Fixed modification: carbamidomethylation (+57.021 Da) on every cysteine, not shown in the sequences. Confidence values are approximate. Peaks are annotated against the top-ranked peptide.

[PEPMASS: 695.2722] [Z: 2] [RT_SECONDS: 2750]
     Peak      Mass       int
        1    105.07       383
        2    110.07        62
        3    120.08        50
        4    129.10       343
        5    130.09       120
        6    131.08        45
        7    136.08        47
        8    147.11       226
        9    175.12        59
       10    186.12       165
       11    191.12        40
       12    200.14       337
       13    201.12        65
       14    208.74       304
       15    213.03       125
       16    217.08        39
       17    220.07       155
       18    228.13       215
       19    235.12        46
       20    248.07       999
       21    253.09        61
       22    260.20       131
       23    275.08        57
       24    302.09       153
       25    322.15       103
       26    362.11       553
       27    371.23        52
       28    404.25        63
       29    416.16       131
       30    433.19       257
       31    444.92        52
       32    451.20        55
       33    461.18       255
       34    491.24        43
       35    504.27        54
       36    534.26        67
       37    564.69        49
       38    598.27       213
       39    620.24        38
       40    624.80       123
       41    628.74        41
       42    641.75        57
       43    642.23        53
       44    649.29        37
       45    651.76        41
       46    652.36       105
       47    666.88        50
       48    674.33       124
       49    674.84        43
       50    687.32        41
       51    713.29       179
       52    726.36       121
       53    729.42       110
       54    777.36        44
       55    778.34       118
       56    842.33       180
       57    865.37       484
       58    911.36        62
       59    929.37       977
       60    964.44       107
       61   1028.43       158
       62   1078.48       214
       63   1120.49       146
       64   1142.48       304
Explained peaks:
- 120.08: immonium F
- 175.12: y1
- 217.08: SE internal
- 220.07: a2
- 248.07: b2
- 275.08: CN internal
- 322.15: y2
- 362.11: b3
- 433.19: y3-H2O
- 451.20: y3
- 461.18: b4
- 534.26: y4-CH4SO
- 598.27: y4
- 649.29: y5-CH4SO
- 651.76: y10++
- 713.29: y5
- 778.34: y6-CH4SO
- 842.33: y6
- 865.37: y7-CH4SO
- 911.36: y7-H2O
- 929.37: y7
- 1028.43: y8
- 1078.48: y9-CH4SO
- 1142.48: y9
Likeliest peptide: SCNVSEDFEM(+15.99)R, probability 0.99
PTMs: oxidation on M10; Chemical formula: C54H84N16O23S2; Calculated monoisotopic mass: 1388.5337 Da; Explained intensity: 55%; Bonds covered: 10 of 10; Stretches of unproven order: none

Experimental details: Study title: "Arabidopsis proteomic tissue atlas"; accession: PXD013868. Taxon: Arabidopsis thaliana. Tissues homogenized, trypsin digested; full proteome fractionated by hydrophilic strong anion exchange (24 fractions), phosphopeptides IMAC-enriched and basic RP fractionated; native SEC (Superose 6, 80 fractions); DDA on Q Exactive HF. Experimental condition: strain: Columbia-0; genotype: wild type. The enzyme used for digestion was trypsin. The measurements used Q Exactive HF as the mass spectrometer and HCD for fragmentation.